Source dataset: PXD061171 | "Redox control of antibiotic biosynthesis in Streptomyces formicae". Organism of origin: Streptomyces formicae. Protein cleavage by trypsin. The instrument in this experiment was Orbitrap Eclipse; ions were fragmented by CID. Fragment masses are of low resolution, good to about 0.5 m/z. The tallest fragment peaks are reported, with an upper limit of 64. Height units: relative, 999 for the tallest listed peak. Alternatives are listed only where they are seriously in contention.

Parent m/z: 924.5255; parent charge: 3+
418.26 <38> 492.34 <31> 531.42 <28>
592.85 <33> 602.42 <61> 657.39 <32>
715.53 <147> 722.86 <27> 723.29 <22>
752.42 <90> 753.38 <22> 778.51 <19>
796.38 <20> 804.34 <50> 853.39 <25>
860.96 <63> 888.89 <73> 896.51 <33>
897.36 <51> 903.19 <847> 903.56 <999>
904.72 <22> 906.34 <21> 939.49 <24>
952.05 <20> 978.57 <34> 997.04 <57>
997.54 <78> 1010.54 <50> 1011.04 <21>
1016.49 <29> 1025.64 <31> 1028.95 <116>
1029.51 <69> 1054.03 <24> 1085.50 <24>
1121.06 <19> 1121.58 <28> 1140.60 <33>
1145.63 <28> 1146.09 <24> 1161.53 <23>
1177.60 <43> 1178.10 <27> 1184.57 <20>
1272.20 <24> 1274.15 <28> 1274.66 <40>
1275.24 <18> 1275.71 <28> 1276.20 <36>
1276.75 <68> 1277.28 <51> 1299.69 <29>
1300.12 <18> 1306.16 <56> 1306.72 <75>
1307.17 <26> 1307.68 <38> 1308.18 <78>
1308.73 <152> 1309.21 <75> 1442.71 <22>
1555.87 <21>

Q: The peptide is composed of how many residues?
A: Number of residues: 19.

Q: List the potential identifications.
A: [TMTpro]-LLAIPGM[Oxidation]SLIEEK[TMTpro]PYPGYR 90%; else [TMTpro]-ILAIPGM[Oxidation]SLIEEK[TMTpro]PYPGYR 5%
These differ only by I and L, which have the same mass.

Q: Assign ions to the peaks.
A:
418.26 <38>[b1] 492.34 <31>[y4] 531.42 <28>[b2]
592.85 <33>[unassigned] 602.42 <61>[b3] 657.39 <32>[unassigned]
715.53 <147>[b4] 722.86 <27>[unassigned] 723.29 <22>[unassigned]
752.42 <90>[y6] 753.38 <22>[y6 13C] 778.51 <19>[unassigned]
796.38 <20>[unassigned] 804.34 <50>[unassigned] 853.39 <25>[unassigned]
860.96 <63>[unassigned] 888.89 <73>[unassigned] 896.51 <33>[unassigned]
897.36 <51>[unassigned] 903.19 <847>[unassigned] 903.56 <999>[unassigned]
904.72 <22>[unassigned] 906.34 <21>[unassigned] 939.49 <24>[unassigned]
952.05 <20>[unassigned] 978.57 <34>[unassigned] 997.04 <57>[unassigned]
997.54 <78>[unassigned] 1010.54 <50>[unassigned] 1011.04 <21>[unassigned]
1016.49 <29>[b7] 1025.64 <31>[unassigned] 1028.95 <116>[y15²⁺]
1029.51 <69>[unassigned] 1054.03 <24>[unassigned] 1085.50 <24>[unassigned]
1121.06 <19>[unassigned] 1121.58 <28>[unassigned] 1140.60 <33>[unassigned]
1145.63 <28>[unassigned] 1146.09 <24>[unassigned] 1161.53 <23>[unassigned]
1177.60 <43>[y18²⁺] 1178.10 <27>[unassigned] 1184.57 <20>[unassigned]
1272.20 <24>[unassigned] 1274.15 <28>[unassigned] 1274.66 <40>[unassigned]
1275.24 <18>[unassigned] 1275.71 <28>[unassigned] 1276.20 <36>[unassigned]
1276.75 <68>[unassigned] 1277.28 <51>[unassigned] 1299.69 <29>[unassigned]
1300.12 <18>[unassigned] 1306.16 <56>[unassigned] 1306.72 <75>[unassigned]
1307.17 <26>[unassigned] 1307.68 <38>[unassigned] 1308.18 <78>[unassigned]
1308.73 <152>[unassigned] 1309.21 <75>[unassigned] 1442.71 <22>[y9]
1555.87 <21>[y10]

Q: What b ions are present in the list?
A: b1, b2, b3, b4 and b7.

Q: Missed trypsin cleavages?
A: The peptide contains none.

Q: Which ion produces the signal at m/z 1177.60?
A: That's y18²⁺ at m/z 1177.60, in other words the last 18 residues (LAIPGMSLIEEKPYPGYR), charge 2+.